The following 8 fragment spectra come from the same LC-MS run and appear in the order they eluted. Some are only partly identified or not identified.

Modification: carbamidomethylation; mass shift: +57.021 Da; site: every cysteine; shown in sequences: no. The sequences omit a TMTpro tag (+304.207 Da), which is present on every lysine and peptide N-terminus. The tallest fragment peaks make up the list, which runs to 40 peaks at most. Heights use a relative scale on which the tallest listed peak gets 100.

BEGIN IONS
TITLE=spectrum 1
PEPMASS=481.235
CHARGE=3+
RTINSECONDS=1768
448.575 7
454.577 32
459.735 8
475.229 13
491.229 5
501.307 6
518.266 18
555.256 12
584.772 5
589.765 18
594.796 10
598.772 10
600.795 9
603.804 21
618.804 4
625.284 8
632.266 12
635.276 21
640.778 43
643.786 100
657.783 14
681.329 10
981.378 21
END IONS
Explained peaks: 518.266 (y5), 681.329 (y6), 981.378 (y8), 491.229 (b5^2), 555.256 (b6^2), 598.772 (b7^2), 501.307 (b2-17), 589.765 (b7-18^2), 625.284 (b8-18^2), 448.575 (precursor-98^3), 475.229 (precursor-18^3)
Peptide: RGY(+79.97)YGQSAR, 90%; alternatively RGYY(+79.97)GQSAR, 5%
Intensity explained: 32%
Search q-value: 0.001

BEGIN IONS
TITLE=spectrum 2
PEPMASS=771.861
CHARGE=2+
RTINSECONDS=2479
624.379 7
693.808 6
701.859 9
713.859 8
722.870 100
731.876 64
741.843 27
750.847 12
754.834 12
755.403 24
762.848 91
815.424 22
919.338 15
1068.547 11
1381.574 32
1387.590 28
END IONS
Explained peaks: 919.338 (y7), 624.379 (b2), 1068.547 (b6), 722.870 (precursor-98^2), 762.848 (precursor-18^2)
Peptide: YRPSMEGY(+79.97)R, 90%
Intensity explained: 48%
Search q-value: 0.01

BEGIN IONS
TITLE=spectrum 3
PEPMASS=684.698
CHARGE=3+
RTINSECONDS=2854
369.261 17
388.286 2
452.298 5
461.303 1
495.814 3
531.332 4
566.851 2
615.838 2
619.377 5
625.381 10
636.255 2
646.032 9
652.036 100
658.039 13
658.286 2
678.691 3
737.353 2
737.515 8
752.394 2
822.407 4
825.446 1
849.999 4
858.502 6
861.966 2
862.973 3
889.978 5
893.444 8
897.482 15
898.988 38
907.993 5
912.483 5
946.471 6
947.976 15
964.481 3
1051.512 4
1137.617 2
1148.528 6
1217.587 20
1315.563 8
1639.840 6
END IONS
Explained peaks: 822.407 (y3), 893.444 (y4), 964.481 (y5), 1051.512 (y6), 1315.563 (y8), 658.286 (y8^2), 737.515 (b1), 369.261 (b1^2), 615.838 (b6^2), 737.353 (b7^2), 1217.587 (y8-98), 452.298 (b3-98^2), 495.814 (b4-98^2), 531.332 (b5-98^2), 566.851 (b6-98^2), 752.394 (b8-98^2), 652.036 (precursor-98^3), 678.691 (precursor-18^3)
Peptide: KPS(+79.97)SAAY(+79.97)QK, 95%
Intensity explained: 55%

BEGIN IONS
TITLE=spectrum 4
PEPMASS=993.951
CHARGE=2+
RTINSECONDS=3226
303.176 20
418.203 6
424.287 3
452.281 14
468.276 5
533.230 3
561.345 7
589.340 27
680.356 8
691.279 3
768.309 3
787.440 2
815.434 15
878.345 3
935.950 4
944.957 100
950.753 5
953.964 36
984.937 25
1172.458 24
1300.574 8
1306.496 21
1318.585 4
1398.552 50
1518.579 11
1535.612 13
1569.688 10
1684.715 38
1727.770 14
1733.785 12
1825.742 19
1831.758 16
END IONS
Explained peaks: 303.176 (y2), 418.203 (y3), 533.230 (y4), 1172.458 (y9), 1398.552 (y11), 1535.612 (y12), 768.309 (y12^2), 452.281 (b1), 589.340 (b2), 815.434 (b4), 1569.688 (b10), 1684.715 (b11), 1518.579 (y12-17), 424.287 (a1), 561.345 (a2), 787.440 (a4), 944.957 (precursor-98^2), 984.937 (precursor-18^2)
Peptide: FHPEPY(+79.97)GLEDDQR, 99%
Intensity explained: 70%
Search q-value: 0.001

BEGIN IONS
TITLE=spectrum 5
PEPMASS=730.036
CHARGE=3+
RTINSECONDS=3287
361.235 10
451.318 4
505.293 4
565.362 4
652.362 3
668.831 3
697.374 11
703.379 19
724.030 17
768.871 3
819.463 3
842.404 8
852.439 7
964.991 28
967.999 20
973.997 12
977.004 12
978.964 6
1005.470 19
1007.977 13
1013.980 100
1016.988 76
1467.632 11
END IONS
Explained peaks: 451.318 (y1), 565.362 (y2), 361.235 (y3^2), 668.831 (y8^2), 768.871 (y10^2), 842.404 (y11^2), 505.293 (b2), 652.362 (b3), 852.439 (b5), 1467.632 (b10), 819.463 (y4-17), 697.374 (precursor-98^3), 724.030 (precursor-18^3)
Peptide: AEFAEY(+79.97)ASVDRNK, 95%
Intensity explained: 23%
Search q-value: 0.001

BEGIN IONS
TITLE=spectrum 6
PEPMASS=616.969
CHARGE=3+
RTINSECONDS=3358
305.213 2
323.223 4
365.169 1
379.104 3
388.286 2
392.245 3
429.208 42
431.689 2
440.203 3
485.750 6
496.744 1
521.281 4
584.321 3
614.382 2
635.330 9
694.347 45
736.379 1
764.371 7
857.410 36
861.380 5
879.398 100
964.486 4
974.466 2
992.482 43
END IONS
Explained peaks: 694.347 (y2), 857.410 (y3), 429.208 (y3^2), 485.750 (y4^2), 392.245 (b1), 635.330 (b3), 764.371 (b4), 879.398 (b5), 992.482 (b6), 861.380 (b5-18), 974.466 (b6-18), 736.379 (a4), 964.486 (a6), 305.213 (intact tag)
Peptide: SENEDIYY(+79.97)K, 98%
Intensity explained: 92%
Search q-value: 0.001

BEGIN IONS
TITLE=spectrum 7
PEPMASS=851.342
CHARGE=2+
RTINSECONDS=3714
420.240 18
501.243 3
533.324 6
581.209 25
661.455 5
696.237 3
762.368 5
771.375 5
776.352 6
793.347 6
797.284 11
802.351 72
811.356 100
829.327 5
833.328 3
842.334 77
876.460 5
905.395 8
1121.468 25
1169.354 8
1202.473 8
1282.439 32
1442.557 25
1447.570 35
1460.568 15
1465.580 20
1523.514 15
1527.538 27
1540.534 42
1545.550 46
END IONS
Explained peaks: 581.209 (y3), 696.237 (y4), 797.284 (y5), 1169.354 (y7), 1282.439 (y8), 420.240 (b1), 533.324 (b2), 776.352 (b3), 905.395 (b4), 1121.468 (b6), 802.351 (precursor-98^2), 842.334 (precursor-18^2)
Peptide: DIY(+79.97)ETDYY(+79.97)R, 60%; alternatively DIY(+79.97)ETDY(+79.97)YR, 35%

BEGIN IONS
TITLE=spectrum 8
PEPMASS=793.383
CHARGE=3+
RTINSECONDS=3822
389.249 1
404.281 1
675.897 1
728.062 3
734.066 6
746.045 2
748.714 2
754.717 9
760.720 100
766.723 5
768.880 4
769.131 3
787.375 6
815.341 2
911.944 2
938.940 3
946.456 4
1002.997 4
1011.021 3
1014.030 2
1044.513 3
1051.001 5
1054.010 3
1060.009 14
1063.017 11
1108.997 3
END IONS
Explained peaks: 389.249 (y3), 404.281 (b1), 675.897 (b10^2), 911.944 (b13^2), 815.341 (y6-98), 938.940 (y16-98^2), 946.456 (b14-98^2), 1002.997 (b15-98^2), 760.720 (precursor-98^3), 787.375 (precursor-18^3)
Peptide: VLSTSSTLTRDY(+79.97)NS(+79.97)LTR, 70%

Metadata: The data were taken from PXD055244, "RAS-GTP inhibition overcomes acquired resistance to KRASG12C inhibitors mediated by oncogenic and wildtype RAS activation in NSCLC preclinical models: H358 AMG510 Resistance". The sample was sourced from Homo sapiens. Urea lysis, reduction/alkylation, trypsin digestion, TMTpro labelling; pTyr immunoprecipitation or high-pH reversed-phase fractionation with IMAC phosphopeptide enrichment; nanoLC-MS/MS on a Q Exactive HF-X, top-20 DDA. Sample conditions: strain: NCI-H358; material: cells; mixed: parental and AMG510-resistant cells, untreated or AMG510-treated, 3 replicates each. The protease used was trypsin.